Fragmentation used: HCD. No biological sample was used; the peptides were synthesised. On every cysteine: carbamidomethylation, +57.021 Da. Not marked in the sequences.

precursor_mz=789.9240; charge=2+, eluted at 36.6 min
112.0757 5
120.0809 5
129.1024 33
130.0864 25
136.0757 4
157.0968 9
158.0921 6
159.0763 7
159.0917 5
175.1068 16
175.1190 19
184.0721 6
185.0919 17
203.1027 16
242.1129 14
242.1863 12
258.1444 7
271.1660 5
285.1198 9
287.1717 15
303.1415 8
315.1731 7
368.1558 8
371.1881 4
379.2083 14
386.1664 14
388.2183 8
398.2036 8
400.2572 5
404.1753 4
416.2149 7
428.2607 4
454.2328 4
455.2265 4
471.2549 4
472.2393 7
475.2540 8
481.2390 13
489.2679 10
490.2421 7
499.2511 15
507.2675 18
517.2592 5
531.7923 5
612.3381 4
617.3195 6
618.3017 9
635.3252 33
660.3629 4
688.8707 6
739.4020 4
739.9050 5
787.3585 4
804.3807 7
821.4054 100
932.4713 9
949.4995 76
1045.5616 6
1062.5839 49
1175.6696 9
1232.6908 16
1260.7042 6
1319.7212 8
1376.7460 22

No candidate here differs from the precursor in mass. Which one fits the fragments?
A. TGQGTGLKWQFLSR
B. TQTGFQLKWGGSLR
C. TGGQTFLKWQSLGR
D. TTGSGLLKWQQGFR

Answer: D
Tally of matched b and y ions: 3 for A, 2 for B, 3 for C and 19 for D.

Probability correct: 0.99
Fragment annotation:
- 175.12: y1
- 379.21: y3
- 507.27: y4
- 635.33: y5
- 821.41: y6
- 949.50: y7
- 475.25: y7++
- 1062.58: y8
- 531.79: y8++
- 1175.67: y9
- 1232.69: y10
- 1319.72: y11
- 660.36: y11++
- 1376.75: y12
- 688.87: y12++
- 739.40: y13++
- 203.10: b2
- 404.18: b5
- 517.26: b6
- 158.09: y1-NH3
- 490.24: y4-NH3
- 618.30: y5-NH3
- 804.38: y6-NH3
- 932.47: y7-NH3
- 1045.56: y8-NH3
- 185.09: b2-H2O
- 242.11: b3-H2O
- 386.17: b5-H2O
- 499.25: b6-H2O
- 612.34: b7-H2O
- 175.11: a2
- 489.27: a6
- 159.08: internal TG
- 242.19: internal LK
- 258.14: internal SGL
- 120.08: imm F
- 159.09: imm W
- 739.91: y13++ 13C